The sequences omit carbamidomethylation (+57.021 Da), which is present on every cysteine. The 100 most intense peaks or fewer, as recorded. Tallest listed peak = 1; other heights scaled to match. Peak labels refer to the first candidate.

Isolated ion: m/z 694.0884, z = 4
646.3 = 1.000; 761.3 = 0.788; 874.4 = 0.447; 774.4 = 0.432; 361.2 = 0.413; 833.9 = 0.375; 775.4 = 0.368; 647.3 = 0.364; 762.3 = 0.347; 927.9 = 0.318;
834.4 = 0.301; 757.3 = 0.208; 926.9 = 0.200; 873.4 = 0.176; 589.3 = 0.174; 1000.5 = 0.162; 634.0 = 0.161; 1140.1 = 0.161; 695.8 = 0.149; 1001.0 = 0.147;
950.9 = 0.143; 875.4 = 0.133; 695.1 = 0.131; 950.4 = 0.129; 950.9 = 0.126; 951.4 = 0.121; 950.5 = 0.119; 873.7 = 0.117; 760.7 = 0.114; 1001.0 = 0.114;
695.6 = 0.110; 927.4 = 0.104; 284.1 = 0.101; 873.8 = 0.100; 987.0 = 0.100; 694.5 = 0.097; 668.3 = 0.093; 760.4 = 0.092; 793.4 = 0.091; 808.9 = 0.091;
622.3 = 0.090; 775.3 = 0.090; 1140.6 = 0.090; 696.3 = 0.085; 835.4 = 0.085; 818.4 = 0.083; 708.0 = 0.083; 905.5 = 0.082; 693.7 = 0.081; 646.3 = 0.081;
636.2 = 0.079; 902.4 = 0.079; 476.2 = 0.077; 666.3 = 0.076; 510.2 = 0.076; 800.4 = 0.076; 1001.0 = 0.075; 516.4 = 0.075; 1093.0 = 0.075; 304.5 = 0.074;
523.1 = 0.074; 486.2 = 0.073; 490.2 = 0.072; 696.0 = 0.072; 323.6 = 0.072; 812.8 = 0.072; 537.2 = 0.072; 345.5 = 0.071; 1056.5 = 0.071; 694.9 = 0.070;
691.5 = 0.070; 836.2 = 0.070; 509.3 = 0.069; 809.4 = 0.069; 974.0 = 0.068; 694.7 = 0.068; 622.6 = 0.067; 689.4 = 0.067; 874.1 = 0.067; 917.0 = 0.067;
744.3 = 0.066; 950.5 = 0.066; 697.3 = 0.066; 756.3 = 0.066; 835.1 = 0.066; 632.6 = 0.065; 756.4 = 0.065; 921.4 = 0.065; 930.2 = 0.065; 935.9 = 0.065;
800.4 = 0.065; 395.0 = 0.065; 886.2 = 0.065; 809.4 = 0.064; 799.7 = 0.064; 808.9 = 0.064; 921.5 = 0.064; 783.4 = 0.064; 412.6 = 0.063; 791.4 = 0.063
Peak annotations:
- y2, 361.2
- y3, 476.2
- y4, 589.3
- y5, 646.3
- y6, 774.4
- y7, 921.4
- y12^2+, 808.9
- y14^2+, 950.9
- y18^2+, 1140.1
- y21^3+, 873.4
- b8, 761.3
- b9, 874.4
- b15^2+, 833.9
- b16^2+, 926.9
- b17^2+, 1000.5
- b19^2+, 1093.0
- y6-H2O, 756.3
- y6-NH3, 757.3
- b20-H2O^2+, 1140.6
- y11^2+ or y18^3+, 760.4
- b8 isotope, 762.3
- y6 isotope, 775.3
- b9 isotope, 875.4
Proposed peptide: GVDSHPPALPWPHFQWFQGLDWR 99%
Chemical formula: C134H177N35O31
Precursor mass error: -3.8 ppm
Backbone bonds with an ion: 12 of 22
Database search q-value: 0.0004
From protein: Cytochrome c1, heme protein (P20114)
Protein positions: 1-23
Stretches of unproven order: G1-V2, D3-H5, P6-A8, P10-W11, P12-Q15, W22-R23

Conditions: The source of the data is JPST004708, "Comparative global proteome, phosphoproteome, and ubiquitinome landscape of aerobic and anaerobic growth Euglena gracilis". The specimen is from Euglena gracilis. Recorded for this sample: strain: NIES-48; material: cells; treatment: aerobic; medium: nitrogen-free modified Cramer-Myers medium pH 3.5; extract: K-epsilon-GG ubiquitin remnant peptide enrichment; method: timsTOF HT, 60 min gradient, DDA. Proteolysis: trypsin. The fragment scans are low resolution (about ±0.5 m/z).